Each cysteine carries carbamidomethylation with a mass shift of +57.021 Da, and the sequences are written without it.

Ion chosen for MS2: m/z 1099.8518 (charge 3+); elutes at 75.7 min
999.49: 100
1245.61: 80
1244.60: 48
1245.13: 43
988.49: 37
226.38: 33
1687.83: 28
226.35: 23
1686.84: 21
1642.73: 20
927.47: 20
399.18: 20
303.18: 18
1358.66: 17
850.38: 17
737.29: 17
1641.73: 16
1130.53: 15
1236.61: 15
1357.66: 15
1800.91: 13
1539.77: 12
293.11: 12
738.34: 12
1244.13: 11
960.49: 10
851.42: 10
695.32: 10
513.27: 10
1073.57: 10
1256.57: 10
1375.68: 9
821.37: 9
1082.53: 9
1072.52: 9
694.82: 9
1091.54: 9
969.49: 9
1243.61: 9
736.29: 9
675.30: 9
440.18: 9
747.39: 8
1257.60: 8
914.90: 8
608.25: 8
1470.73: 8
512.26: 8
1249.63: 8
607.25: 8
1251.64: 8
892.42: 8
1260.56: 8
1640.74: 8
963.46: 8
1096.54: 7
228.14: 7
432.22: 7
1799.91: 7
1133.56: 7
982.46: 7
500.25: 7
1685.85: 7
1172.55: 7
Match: no reliable match
Measured neutral mass: 3296.534 Da

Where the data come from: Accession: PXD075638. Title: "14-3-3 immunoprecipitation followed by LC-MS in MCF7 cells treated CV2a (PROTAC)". Taxon: Homo sapiens. Conditions of this sample: strain: MCF7; material: cells; extract: pan-14-3-3 immunoprecipitation. Digestion enzyme: trypsin. Mass spectrometer: Orbitrap Exploris 480. Fragmentation method: HCD.